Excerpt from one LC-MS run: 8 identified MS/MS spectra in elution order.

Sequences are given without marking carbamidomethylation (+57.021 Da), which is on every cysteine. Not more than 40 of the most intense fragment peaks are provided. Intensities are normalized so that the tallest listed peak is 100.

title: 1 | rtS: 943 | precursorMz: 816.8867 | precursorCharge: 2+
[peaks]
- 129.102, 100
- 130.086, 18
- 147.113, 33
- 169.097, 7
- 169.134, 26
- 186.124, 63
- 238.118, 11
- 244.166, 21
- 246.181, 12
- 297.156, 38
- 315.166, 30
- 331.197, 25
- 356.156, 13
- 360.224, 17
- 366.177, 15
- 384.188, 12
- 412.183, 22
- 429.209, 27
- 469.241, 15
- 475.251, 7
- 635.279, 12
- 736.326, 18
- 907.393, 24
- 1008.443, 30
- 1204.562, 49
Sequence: GKENPVTGNTCDNVK, probability 99%
Assignments: 129.102 y1-H2O | 130.086 y1-NH3 | 147.113 y1 | 169.097 b2-NH3 | 186.124 b2 | 246.181 y2 | 297.156 b3-H2O | 315.166 b3 | 360.224 y3 | 412.183 b4-NH3 | 429.209 b4 | 469.241 internal-KENP | 475.251 y4 | 635.279 y5 | 736.326 y6 | 907.393 y8 | 1008.443 y9 | 1204.562 y11

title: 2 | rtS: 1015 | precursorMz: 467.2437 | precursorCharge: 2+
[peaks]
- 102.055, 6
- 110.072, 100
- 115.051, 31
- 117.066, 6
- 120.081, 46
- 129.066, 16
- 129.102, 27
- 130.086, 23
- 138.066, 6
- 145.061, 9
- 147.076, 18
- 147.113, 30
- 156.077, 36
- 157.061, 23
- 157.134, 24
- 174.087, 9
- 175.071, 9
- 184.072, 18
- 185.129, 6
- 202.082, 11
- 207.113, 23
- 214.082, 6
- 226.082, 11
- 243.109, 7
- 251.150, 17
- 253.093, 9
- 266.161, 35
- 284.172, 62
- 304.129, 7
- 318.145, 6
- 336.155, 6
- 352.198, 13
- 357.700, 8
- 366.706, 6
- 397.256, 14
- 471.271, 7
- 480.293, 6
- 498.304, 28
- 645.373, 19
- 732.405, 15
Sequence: GGSSFTLHK, probability 99%
Assignments: 110.072 imm. H | 115.051 b2 | 117.066 internal-GS-CO | 120.081 imm. F | 129.102 y1-H2O | 130.086 y1-NH3 | 145.061 internal-GS | 147.076 internal-SS-CO | 147.113 y1 | 157.061 internal-SS-H2O | 174.087 a3 | 175.071 internal-SS | 184.072 b3-H2O | 202.082 b3 | 251.150 internal-LH | 266.161 y2-H2O | 284.172 y2 | 318.145 internal-SFT-H2O | 336.155 internal-SFT | 352.198 internal-TLH | 357.700 y6-H2O^2 | 366.706 y6^2 | 397.256 y3 | 480.293 y4-H2O | 498.304 y4 | 645.373 y5 | 732.405 y6

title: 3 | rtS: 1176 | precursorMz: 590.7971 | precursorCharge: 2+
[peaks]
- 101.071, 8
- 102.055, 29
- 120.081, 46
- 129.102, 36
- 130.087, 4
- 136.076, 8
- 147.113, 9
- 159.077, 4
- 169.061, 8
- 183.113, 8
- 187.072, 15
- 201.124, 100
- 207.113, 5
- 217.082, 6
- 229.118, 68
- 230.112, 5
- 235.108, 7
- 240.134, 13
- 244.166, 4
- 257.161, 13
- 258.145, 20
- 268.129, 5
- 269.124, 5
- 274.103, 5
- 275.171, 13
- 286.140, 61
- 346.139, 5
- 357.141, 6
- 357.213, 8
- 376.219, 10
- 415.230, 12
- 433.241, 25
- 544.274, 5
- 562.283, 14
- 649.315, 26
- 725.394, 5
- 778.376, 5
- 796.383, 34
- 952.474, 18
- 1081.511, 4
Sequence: VEGVFSEGTQK, probability 99%
Assignments: 101.071 imm. Q | 102.055 imm. E | 120.081 imm. F | 129.102 y1-H2O | 130.087 y1-NH3 | 147.113 y1 | 159.077 internal-GT | 169.061 internal-EG-H2O | 187.072 internal-EG | 201.124 a2 | 207.113 internal-FS-CO | 217.082 internal-SE | 229.118 b2 | 230.112 internal-TQ | 235.108 internal-FS | 257.161 y2-H2O | 258.145 a3 | 268.129 b3-H2O | 274.103 internal-SEG | 275.171 y2 | 286.140 b3 | 376.219 y3 | 415.230 y4-H2O | 433.241 y4 | 544.274 y5-H2O | 562.283 y5 | 649.315 y6 | 778.376 y7-H2O | 796.383 y7 | 952.474 y9 | 1081.511 y10

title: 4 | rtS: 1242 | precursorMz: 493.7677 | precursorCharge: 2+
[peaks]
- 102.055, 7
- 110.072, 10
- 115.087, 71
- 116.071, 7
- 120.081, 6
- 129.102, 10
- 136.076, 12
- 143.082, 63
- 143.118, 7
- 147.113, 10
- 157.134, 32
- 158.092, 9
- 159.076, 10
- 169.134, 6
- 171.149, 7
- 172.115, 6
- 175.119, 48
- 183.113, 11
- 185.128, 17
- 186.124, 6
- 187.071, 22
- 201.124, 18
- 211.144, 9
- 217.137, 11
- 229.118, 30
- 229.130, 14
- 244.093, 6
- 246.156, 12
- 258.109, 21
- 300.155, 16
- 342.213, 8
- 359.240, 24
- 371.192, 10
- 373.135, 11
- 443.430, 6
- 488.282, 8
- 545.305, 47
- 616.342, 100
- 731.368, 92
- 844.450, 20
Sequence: AALDAGELAR, probability 99%
Assignments: 102.055 imm. E | 115.087 a2 | 143.082 b2 | 157.134 internal-AL-CO | 158.092 y1-NH3 | 159.076 internal-DA-CO | 175.119 y1 | 185.128 internal-AL | 187.071 internal-DA | 201.124 internal-LD-CO | 229.118 internal-LD | 229.130 y2-NH3 | 244.093 internal-DAG | 246.156 y2 | 258.109 internal-AGE | 300.155 internal-ALD | 342.213 y3-NH3 | 359.240 y3 | 371.192 b4 | 373.135 internal-DAGE | 488.282 y4 | 545.305 y5 | 616.342 y6 | 731.368 y7 | 844.450 y8

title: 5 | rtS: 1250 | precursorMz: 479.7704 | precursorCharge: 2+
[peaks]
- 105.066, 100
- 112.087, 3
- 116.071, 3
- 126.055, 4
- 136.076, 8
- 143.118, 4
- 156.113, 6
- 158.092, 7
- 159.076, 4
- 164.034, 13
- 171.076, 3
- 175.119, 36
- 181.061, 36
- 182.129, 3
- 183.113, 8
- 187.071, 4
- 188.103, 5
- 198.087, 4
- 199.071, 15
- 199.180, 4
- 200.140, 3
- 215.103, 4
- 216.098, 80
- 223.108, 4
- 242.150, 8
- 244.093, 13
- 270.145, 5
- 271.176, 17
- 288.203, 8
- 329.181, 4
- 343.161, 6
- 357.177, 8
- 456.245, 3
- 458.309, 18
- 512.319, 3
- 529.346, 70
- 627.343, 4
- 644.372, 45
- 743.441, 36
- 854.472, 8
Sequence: SQVDAGILR, probability 99%
Assignments: 112.087 imm. R-NH3 | 158.092 y1-NH3 | 159.076 internal-DA-CO | 175.119 y1 | 187.071 internal-DA | 188.103 a2 | 198.087 b2-H2O | 199.071 b2-NH3 | 215.103 internal-VD | 216.098 b2 | 242.150 internal-AGI | 244.093 internal-DAG | 271.176 y2-NH3 | 288.203 y2 | 343.161 internal-QVD | 357.177 internal-DAGI | 458.309 y4 | 512.319 y5-NH3 | 529.346 y5 | 627.343 y6-NH3 | 644.372 y6 | 743.441 y7 | 854.472 y8-NH3

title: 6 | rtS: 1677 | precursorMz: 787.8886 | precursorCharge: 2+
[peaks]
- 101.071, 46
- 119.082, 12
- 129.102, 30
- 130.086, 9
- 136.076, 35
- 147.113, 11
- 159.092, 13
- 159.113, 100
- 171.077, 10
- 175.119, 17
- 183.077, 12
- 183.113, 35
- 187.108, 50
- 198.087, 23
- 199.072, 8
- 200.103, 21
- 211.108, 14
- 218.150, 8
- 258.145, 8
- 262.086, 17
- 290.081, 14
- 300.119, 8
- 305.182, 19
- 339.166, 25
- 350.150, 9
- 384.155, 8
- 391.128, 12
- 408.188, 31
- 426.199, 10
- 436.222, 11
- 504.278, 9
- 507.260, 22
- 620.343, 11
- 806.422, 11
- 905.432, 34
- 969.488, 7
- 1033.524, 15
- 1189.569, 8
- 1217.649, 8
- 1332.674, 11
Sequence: SVAQGYYWLAMSAK, probability 99%
Assignments: 101.071 imm. Q | 129.102 y1-H2O | 130.086 y1-NH3 | 136.076 imm. Y | 147.113 y1 | 159.092 imm. W | 159.113 a2 | 187.108 b2 | 200.103 internal-AQ | 218.150 y2 | 258.145 b3 | 305.182 y3 | 350.150 internal-YW | 384.155 internal-GYY | 426.199 b5-NH3 | 436.222 y4 | 507.260 y5 | 620.343 y6 | 806.422 y7 | 969.488 y8 | 1189.569 y10

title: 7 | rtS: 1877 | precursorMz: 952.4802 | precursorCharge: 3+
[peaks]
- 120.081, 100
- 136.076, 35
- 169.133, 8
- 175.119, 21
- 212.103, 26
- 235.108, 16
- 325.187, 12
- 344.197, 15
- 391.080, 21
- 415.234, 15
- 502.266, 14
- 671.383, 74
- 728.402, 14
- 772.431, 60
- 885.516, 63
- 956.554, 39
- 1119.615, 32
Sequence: FSNNDTGVSPVFALGTEYAITPNIATR, probability 90%
Assignments: 120.081 imm. F | 136.076 imm. Y | 175.119 y1 | 212.103 internal-PN | 235.108 b2 | 325.187 internal-PNI | 344.197 internal-PVF | 415.234 internal-PVFA | 671.383 y6 | 772.431 y7 | 885.516 y8 | 956.554 y9 | 1119.615 y10

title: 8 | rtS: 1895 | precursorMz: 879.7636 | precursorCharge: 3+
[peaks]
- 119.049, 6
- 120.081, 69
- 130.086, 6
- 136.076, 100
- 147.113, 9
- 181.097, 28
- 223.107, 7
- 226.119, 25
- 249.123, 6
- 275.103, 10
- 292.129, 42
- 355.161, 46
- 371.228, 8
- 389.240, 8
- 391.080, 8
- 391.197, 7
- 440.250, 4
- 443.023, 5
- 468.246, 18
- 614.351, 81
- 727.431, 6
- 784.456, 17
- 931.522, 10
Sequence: YQVSGDNTELTFTSYFGIPQEIK, probability 90%
Assignments: 120.081 imm. F | 130.086 y1-NH3 | 136.076 imm. Y | 147.113 y1 | 226.119 internal-PQ | 249.123 internal-TF | 275.103 b2-NH3 | 292.129 b2 | 355.161 internal-PQE | 371.228 y3-H2O | 389.240 y3 | 391.197 b3 | 468.246 internal-IPQE | 614.351 y5 | 727.431 y6 | 784.456 y7 | 931.522 y8

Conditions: Digestion protease: trypsin. Measurements were performed with Q Exactive as the instrument.